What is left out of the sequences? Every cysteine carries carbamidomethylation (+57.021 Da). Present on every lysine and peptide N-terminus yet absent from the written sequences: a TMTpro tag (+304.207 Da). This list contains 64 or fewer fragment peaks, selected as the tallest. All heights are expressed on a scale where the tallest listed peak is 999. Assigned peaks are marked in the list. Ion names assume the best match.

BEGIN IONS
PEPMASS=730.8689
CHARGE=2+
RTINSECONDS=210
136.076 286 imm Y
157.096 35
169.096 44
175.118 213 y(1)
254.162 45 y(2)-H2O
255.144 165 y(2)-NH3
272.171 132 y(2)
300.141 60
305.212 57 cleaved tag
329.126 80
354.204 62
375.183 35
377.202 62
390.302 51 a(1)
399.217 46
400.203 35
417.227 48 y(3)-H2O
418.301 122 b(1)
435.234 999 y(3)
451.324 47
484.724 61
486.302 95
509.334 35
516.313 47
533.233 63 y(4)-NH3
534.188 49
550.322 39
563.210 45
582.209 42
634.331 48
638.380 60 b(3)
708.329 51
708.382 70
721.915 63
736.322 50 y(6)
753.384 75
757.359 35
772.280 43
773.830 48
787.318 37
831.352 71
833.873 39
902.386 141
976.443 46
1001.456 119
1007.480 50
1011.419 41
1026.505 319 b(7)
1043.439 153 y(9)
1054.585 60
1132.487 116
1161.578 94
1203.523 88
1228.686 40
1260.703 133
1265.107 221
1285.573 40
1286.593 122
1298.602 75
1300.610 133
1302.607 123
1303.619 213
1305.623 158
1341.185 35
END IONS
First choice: IGYSGEDYPR
ID confidence: 0.99
PTMs: only the fixed ones
Molecular formula: C59[13C]7H98N14[15N]2O21
Calculated monoisotopic mass: 1459.7268 Da
Mass error: -2.4 ppm
Bond coverage: 6 of 9
Source protein: Neurofascin (NFASC, O94856)
Protein's organism: Homo sapiens
Residues whose order the peaks leave open: G2-Y3, G5-D7

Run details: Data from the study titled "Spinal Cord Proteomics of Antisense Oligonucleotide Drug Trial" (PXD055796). Sampled organism(s): Homo sapiens. Experimental condition: run type: fraction series; material: spinal cord tissue; extract: high-pH reversed-phase peptide fraction; fraction: 58. Digest: trypsin. Instrument used: Orbitrap Astral. Fragmentation used: HCD.